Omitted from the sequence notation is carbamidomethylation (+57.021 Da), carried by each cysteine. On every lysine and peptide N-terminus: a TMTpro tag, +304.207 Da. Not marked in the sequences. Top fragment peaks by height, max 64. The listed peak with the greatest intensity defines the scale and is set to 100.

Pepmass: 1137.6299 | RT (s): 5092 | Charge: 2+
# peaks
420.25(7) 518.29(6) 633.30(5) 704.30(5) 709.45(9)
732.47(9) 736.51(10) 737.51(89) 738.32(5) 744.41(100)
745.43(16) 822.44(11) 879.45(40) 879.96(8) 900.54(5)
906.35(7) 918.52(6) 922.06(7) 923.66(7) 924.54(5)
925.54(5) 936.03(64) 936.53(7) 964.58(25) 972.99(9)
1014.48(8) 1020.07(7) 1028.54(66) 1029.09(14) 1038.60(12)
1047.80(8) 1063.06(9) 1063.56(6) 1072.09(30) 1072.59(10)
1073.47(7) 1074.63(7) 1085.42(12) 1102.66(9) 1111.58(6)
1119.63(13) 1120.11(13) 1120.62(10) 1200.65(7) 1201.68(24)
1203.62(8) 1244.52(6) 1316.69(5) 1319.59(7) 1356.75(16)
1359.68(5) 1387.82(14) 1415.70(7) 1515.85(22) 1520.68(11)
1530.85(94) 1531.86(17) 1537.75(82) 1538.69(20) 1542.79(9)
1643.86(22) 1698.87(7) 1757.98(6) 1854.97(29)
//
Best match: KPGFYWQQNLGQSL [99%]
Modifications: only the fixed ones
Formula: C94[13C]14H162N22[15N]4O27
Calculated monoisotopic mass: 2273.2454 Da
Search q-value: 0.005
Protein: UDP-glucose 4-epimerase (KY5_0697c, A0A291Q2J6)
Taxon: Streptomyces formicae
Termini: one end was not made by the enzyme
Residues the ladder does not order: P2-F4
Ions assigned:
ion	m/z
y13	1537.75
b1	737.51
b4	1038.60
b5	1201.68
b6	1387.82
b7	1515.85
b8	1643.86
b8 2+	822.44
b9	1757.98
b9 2+	879.45
b10 2+	936.03
b11 2+	964.58
b12 2+	1028.54
b13 2+	1072.09
y13-NH3	1520.68
a1	709.45
a6	1359.68
b1 isotope	738.32
y13 isotope	1538.69

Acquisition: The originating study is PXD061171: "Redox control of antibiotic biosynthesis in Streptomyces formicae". The biological source of the sample is Streptomyces formicae. Experimental condition: material: whole-cell biomass; medium: SFM agar; time: 5 days growth. Cleaved with trypsin. Run on Orbitrap Eclipse, fragmented with CID. Fragments were measured at unit resolution, so match them within 0.5 m/z.